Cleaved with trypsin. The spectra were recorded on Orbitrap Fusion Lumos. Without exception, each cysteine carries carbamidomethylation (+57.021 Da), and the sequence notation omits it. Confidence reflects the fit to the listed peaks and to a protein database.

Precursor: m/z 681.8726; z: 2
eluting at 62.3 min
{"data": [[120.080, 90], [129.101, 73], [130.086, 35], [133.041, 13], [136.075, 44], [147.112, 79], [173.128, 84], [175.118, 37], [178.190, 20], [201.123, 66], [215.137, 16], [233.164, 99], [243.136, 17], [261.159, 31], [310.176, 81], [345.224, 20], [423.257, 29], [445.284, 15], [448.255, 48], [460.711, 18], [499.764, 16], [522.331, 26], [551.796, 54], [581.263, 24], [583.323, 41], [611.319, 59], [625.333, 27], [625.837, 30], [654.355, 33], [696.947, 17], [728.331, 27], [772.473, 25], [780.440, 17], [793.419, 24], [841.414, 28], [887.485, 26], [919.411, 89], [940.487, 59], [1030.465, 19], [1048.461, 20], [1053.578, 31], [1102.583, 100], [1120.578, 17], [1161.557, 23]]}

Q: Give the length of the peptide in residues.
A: A total of 11 residues.

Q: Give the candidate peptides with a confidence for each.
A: {"LFSQDHLVIYK": 0.99}

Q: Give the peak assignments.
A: {"120.08": "imm(F)", "129.10": "y1-H2O", "130.09": "y1-NH3", "136.08": "imm(Y)", "147.11": "y1", "233.16": "a2", "261.16": "b2", "310.18": "y2", "423.26": "y3", "499.76": "y8-NH3++", "522.33": "y4", "551.80": "y9++", "625.33": "y10++", "625.84": "y10++ isotope", "728.33": "b6", "772.47": "y6", "841.41": "b7", "887.49": "y7", "940.49": "b8", "1053.58": "b9", "1102.58": "y9"}

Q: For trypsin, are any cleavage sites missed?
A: No.

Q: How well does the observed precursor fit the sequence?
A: A theoretical m/z of 681.8744 puts the error at -2.7 ppm.